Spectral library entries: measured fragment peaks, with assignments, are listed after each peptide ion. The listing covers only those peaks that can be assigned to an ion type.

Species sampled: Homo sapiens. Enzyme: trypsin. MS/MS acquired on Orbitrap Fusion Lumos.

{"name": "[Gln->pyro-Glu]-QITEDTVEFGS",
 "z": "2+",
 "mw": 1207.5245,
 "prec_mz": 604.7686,
 "peaks": [[120.080, 100, "imm F"], [145.060, 94, "y2-H2O"], [163.071, 92, "y2"], [197.128, 63, "a2"], [225.123, 17, "b2"], [292.129, 56, "y3-H2O"], [308.159, 22, "b3-H2O"], [310.139, 37, "y3"], [326.171, 65, "b3"], [328.113, 34, "internal TED-H2O"], [330.166, 19, "internal TVE"], [346.124, 46, "internal TED"], [437.200, 17, "b4-H2O"], [445.194, 39, "internal EDTV"], [455.214, 26, "b4"], [570.248, 20, "b5"], [653.279, 74, "b6-H2O"], [671.291, 78, "b6"], [752.347, 45, "b7-H2O"], [881.383, 24, "b8-H2O"]]}
How sure: 0.99

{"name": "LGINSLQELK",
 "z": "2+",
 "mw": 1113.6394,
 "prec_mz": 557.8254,
 "peaks": [[129.102, 15, "y1-H2O"], [130.086, 6, "y1-NH3"], [143.117, 36, "a2"], [147.112, 13, "y1"], [171.112, 27, "b2"], [200.139, 5, "internal IN-CO"], [228.134, 12, "internal IN"], [242.150, 17, "internal LQ"], [258.109, 6, "internal QE"], [260.196, 11, "y2"], [284.196, 7, "b3"], [315.166, 7, "internal INS"], [371.192, 9, "internal LQE"], [372.189, 5, "internal GINS"], [389.240, 8, "y3"], [500.272, 8, "y4-NH3"], [517.298, 15, "y4"], [630.382, 16, "y5"], [717.413, 40, "y6"], [814.425, 21, "y7-NH3"], [831.456, 100, "y7"], [984.540, 8, "y9-NH3"], [1001.561, 64, "y9"]]}
How sure: 0.99